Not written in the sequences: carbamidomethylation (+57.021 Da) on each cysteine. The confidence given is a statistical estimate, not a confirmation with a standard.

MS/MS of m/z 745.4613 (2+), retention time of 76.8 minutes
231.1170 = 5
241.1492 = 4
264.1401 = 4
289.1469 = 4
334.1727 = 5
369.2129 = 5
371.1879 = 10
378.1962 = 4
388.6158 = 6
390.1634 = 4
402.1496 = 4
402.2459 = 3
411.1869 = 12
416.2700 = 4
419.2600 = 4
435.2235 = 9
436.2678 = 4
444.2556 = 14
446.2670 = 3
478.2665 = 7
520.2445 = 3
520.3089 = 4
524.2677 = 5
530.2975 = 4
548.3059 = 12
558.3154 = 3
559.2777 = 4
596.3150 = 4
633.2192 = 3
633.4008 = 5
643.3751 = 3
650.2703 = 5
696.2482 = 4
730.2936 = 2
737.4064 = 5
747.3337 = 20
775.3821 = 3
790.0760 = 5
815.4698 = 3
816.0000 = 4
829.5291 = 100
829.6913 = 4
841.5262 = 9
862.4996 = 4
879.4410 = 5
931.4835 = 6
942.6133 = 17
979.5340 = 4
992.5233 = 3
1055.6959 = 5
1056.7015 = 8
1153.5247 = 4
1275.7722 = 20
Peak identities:
829.5291: y7
942.6133: y8
1055.6959: y9
1275.7722: y11
435.2235: b4
548.3059: b5
530.2975: b5-H2O
643.3751: b6-H2O
520.3089: a5
Putative peptide: TLGYLIPAFILLR (strong, 90%)
Molecular formula: C74H120N16O16
Calculated monoisotopic mass: 1488.9068 Da
Mass error: +0.8 ppm
Cleavages seen: 4 of 12
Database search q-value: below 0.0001
Measured neutral mass: 1488.908 Da
Residues whose order the peaks leave open: T1-L2, G3-Y4, P7-R13

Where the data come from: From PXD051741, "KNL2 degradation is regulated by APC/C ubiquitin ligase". organism=Arabidopsis thaliana. Sample details: extract: IgG bead affinity purification, in-gel tryptic digest. Proteins were digested with trypsin. MS instrument: maXis.